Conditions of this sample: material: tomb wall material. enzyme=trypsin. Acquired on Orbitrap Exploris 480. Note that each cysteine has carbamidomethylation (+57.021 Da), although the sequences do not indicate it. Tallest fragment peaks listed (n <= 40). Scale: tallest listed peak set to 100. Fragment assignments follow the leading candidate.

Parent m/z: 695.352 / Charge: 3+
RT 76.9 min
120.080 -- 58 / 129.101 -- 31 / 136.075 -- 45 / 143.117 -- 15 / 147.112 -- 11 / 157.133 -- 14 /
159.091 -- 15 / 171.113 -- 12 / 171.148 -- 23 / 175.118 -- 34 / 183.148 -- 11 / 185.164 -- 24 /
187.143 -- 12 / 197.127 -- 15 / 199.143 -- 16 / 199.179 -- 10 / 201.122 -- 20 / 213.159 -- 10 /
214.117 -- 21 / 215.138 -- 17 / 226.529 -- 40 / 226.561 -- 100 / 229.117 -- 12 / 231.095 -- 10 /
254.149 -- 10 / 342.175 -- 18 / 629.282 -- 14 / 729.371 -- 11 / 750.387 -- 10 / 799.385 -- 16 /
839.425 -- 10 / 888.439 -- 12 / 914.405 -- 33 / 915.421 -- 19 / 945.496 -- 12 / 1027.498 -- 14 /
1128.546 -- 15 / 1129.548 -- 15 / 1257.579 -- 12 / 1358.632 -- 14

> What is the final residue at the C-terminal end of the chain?
R (arginine).

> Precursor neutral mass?
Using (m/z − 1.00728) × 3, the mass is 2083.034 Da.

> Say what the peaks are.
175.118 (y(1) +R), 629.282 (y(5)), 799.385 (y(7) +AV), 914.405 (y(8) +D), 1027.498 (y(9) +L), 1128.546 (y(10) +T), 1257.579 (y(11) +E), 1358.632 (y(12) +T), 214.117 (b(2) +VN), 342.175 (b(3) +Q), 1129.548 (y(10) isotope)

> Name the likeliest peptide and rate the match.
1. VNQIGTLTETLDAVDMAHR: near certain

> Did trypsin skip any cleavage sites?
Zero missed sites.

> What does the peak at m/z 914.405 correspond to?
The m/z 914.405 peak is y(8), meaning the last 8 residues (DAVDMAHR), charge 1+.

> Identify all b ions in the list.
b2 and b3.

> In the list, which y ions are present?
y1, y5, y7, y8, y9, y10, y11 and y12.